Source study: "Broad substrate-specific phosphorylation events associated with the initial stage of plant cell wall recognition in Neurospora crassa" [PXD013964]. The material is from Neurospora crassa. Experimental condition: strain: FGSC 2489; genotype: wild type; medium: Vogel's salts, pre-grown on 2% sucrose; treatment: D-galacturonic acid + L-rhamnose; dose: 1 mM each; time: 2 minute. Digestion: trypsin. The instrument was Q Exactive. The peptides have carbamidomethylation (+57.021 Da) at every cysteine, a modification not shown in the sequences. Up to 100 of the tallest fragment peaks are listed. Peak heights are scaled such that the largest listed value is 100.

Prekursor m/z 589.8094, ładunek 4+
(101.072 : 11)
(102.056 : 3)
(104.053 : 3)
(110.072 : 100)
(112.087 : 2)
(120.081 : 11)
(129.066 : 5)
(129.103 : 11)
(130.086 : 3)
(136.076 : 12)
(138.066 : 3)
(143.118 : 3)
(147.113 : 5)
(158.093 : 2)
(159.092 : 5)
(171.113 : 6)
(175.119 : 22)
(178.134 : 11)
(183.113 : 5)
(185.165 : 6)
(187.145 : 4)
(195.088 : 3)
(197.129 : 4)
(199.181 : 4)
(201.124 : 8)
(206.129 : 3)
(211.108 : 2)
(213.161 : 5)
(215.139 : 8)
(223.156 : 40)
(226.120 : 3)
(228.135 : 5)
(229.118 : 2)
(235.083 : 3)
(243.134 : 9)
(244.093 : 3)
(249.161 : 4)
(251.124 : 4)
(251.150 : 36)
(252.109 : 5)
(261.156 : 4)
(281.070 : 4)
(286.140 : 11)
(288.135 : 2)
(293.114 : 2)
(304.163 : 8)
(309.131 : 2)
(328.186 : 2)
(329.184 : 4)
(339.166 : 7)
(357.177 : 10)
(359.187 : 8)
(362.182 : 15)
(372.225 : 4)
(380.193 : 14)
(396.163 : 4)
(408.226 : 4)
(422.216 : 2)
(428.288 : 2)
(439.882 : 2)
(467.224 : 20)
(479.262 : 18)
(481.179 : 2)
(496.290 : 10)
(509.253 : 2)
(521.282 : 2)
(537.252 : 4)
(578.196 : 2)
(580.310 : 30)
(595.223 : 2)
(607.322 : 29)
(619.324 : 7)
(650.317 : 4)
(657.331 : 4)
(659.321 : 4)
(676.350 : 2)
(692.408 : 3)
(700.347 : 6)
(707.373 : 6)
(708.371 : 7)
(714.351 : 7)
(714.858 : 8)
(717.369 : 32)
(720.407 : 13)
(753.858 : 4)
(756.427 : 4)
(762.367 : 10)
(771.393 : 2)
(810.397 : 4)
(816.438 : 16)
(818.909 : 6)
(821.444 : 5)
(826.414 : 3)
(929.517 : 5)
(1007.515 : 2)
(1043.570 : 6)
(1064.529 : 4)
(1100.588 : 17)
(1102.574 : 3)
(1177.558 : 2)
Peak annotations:
m/z 175.119: y1 +R
m/z 304.163: y2 +E
m/z 467.224: y3 +Y
m/z 580.310: y4 +L
m/z 717.369: y5 +H
m/z 359.187: y5^2+
m/z 816.438: y6 +V
m/z 929.517: y7 +I
m/z 1043.570: y8 +N
m/z 1100.588: y9 +G
m/z 619.324: y10^2+ +H
m/z 676.350: y11^2+ +N
m/z 762.367: y13^2+ +GD
m/z 818.909: y14^2+ +L
m/z 251.150: b2 +HI
m/z 380.193: b3 +E
m/z 479.262: b4 +V
m/z 607.322: b5 +Q
m/z 720.407: b6 +L
m/z 657.331: b12^2+
m/z 714.351: b13^2+ +N
m/z 158.093: y1-NH3
m/z 700.347: y5-NH3
m/z 753.858: y13-NH3^2+
m/z 810.397: y14-NH3^2+
m/z 362.182: b3-H2O
m/z 223.156: a2
m/z 692.408: a6
m/z 143.118: int LG-CO
m/z 171.113: int LG
m/z 185.165: int IV-CO
m/z 195.088: int HG
m/z 201.124: int EV-CO
m/z 211.108: int EV-H2O
m/z 213.161: int IV
m/z 215.139: int IE-CO
m/z 228.135: int VQ
m/z 229.118: int EV
m/z 243.134: int IE
m/z 252.109: int NH
m/z 286.140: int LGD
m/z 293.114: int YE
m/z 309.131: int NHG
m/z 339.166: int EVQ-H2O
m/z 357.177: int EVQ
m/z 422.216: int HGNI
m/z 101.072: imm Q
m/z 102.056: imm E
m/z 110.072: imm H
m/z 112.087: imm R-NH3
m/z 136.076: imm Y
m/z 714.858: b13^2+ isotope
Likeliest peptide: HIEVQLLGDNHGNIVHLYER 99%
Modified residues: none
Molecular formula: C104H162N32O31
Theoretical neutral mass: 2355.2084 Da
Mass error: +0.0 ppm
Explained intensity: 76%
Backbone bonds with an ion: 17 of 19
Protein match: Pyruvate carboxylase (suc, Q7SHV6)
Position in protein: 247-266
Taxon: Neurospora crassa
Neutral mass: 2355.208 Da
Order not fixed by the main ion series: H1-I2, G8-D9